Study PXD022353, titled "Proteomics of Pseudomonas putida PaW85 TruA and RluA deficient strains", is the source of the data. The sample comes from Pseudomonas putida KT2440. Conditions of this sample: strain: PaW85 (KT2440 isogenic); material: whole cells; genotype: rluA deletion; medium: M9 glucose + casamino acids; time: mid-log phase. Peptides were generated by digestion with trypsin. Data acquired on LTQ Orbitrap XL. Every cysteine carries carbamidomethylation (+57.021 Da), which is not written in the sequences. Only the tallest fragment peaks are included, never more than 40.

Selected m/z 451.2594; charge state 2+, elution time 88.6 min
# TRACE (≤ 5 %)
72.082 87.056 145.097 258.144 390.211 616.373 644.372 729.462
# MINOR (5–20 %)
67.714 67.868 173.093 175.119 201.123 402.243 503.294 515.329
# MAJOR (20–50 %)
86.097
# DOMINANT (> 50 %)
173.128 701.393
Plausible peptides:
1. SLGELVQR (confident)
Elemental formula: C38H68N12O13
Theoretical neutral mass: 900.5029 Da
Error: +1.5 ppm
Cleavages seen: 5 of 7
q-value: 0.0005
Species: Pseudomonas putida
Residues whose order the peaks leave open: S1-L2, V6-Q7
Fragment annotation:
175.12  y1
402.24  y3
515.33  y4
644.37  y5
701.39  y6
201.12  b2
258.14  b3
173.13  a2
72.08  imm V
86.10  imm L/I
Another precursor seems to contribute: TALIIGASR [z=2] - b2 173.09, y4 390.21, y5 503.29, y6 616.37, y7 729.46